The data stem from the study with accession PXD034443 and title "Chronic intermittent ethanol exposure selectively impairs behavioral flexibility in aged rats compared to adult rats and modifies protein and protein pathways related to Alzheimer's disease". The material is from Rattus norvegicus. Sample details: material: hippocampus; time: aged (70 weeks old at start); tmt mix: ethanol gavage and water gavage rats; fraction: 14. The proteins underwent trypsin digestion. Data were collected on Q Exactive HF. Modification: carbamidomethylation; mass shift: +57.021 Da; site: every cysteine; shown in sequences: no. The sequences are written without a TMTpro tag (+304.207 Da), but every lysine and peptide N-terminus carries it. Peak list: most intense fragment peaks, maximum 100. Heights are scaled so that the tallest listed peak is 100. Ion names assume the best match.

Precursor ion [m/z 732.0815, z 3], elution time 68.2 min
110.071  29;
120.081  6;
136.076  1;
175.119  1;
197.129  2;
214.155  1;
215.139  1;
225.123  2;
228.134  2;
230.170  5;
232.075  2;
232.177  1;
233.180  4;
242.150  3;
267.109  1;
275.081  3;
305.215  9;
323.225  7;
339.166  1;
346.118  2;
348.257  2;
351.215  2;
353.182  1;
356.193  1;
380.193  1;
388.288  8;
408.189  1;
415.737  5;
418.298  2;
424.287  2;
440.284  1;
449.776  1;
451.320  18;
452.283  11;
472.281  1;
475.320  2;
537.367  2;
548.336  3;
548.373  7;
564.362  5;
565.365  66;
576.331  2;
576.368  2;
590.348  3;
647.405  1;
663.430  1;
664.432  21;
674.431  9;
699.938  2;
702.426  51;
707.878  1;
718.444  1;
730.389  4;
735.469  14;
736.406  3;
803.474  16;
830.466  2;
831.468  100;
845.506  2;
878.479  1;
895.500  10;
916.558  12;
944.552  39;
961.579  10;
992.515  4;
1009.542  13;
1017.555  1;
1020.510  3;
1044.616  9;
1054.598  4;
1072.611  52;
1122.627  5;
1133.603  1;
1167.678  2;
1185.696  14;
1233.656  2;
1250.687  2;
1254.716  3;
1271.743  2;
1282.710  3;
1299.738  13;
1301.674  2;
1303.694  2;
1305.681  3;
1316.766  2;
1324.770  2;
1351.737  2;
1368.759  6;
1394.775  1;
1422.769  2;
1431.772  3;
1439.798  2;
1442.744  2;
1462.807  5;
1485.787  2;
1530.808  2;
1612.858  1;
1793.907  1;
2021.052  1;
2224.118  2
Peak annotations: Imm-H (110.071), Imm-F (120.081), internal IQ-CO (214.155), internal LN (228.134), internal CA (232.075), internal IQ (242.150), internal HE (267.109), internal NC (275.081), cleaved tag (305.215), internal NCA (346.118), internal QLN (356.193), internal LHE (380.193), a1 (424.287), y1 (451.320), b1 (452.283), a2 (537.367), y2-NH3 (548.336), b2 (565.365), y3-NH3 (647.405), y3 (664.432), a3 (674.431), b3 (702.426), y4-NH3 (718.444), b9(2+) (730.389), y4 (735.469), a4 (803.474), b4 (831.468), y5-NH3 (878.479), y5 (895.500), a5 (916.558), b5 (944.552), y6-NH3 (992.515), y6 (1009.542), a6 (1044.616), b6-H2O (1054.598), b6 (1072.611), y7 (1122.627), b7-H2O (1167.678), b7 (1185.696), y8-NH3 (1233.656), y8 (1250.687), a8 (1271.743), b8-NH3 (1282.710), b8 (1299.738), b9-NH3 (1442.744), b10 (1530.808), b11-NH3 (1612.858)
Assignment: FLHEIQLNCAVNK
Match confidence: almost certain
Modifications: only the fixed ones; Elemental formula: C86[13C]14H162N22[15N]4O26S; Calculated mass: 2193.2225 Da; Cleavages seen: 11 of 12; Organism: Rattus norvegicus